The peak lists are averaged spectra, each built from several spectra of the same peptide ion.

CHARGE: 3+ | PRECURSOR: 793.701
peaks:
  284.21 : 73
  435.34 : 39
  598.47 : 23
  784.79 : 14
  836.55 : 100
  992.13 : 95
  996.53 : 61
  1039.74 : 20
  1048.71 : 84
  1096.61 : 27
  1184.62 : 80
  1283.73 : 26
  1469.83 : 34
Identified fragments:
435.34 → y3 +FLR
836.55 → y8
996.53 → y9 +C(+57.02)
1184.62 → y11 +ST
1283.73 → y12 +V
1469.83 → y14 +GE
992.13 → y19^2+
1048.71 → y20^2+ +L
284.21 → b3 +SPV
1096.61 → b11
598.47 → b12^2+ +V
1039.74 → y20-H2O^2+
Assignment: SPVLSSSDHGEVSTC(+57.02)GAASDFLR [probable]
PTMs: carbamidomethylation on C15 | Monoisotopic mass: 2378.0809 Da | Share of listed intensity explained: 98% | Backbone bonds with an ion: 8 of 22 | Residues the ladder does not order: S1-V3, S5-H9, G10-E11, S13-T14, G16-D20, F21-R23

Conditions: The sample derives from Zea mays. Fragmentation was done with HCD. Fragment m/z values are accurate only to about 0.5.